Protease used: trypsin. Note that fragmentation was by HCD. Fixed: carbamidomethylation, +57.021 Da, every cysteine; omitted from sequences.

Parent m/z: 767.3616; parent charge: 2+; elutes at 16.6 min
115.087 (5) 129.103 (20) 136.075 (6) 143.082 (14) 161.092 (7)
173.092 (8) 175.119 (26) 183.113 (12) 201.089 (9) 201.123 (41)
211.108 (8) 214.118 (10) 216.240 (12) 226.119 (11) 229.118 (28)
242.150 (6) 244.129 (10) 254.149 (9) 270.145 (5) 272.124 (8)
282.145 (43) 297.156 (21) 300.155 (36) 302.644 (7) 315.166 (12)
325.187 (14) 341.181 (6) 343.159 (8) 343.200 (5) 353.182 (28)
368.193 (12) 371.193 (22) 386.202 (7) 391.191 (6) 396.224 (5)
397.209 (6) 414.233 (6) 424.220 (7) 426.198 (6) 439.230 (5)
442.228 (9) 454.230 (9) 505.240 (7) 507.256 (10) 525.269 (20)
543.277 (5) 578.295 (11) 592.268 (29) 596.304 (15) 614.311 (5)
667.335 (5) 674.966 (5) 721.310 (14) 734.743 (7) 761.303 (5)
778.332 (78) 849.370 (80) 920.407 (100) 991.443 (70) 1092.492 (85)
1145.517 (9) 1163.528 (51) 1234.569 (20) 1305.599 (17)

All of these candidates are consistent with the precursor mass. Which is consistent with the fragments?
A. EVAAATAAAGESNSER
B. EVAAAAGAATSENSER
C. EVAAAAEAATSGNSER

Answer: A (EVAAATAAAGESNSER).

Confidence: almost certain, 99%
Interpreted peaks:
- internal-AA-CO, 115.087
- internal-AA, 143.082
- internal-AT, 173.092
- y1, 175.119
- a2, 201.123
- b2-H2O, 211.108
- internal-AAA, 214.118
- internal-AAT-H2O, 226.119
- b2, 229.118
- internal-VAA, 242.150
- internal-AAT, 244.129
- b3-H2O, 282.145
- b3, 300.155
- internal-AAAT, 315.166
- a4, 343.200
- b4-H2O, 353.182
- b4, 371.193
- y3, 391.191
- a5, 414.233
- b5-H2O, 424.220
- b5, 442.228
- y4, 505.240
- b6-H2O, 525.269
- b6, 543.277
- y5, 592.268
- b7-H2O, 596.304
- b7, 614.311
- b8-H2O, 667.335
- y6, 721.310
- y7-NH3, 761.303
- y7, 778.332
- y8, 849.370
- y9, 920.407
- y10, 991.443
- y11, 1092.492
- y12-H2O, 1145.517
- y12, 1163.528
- y13, 1234.569
- y14, 1305.599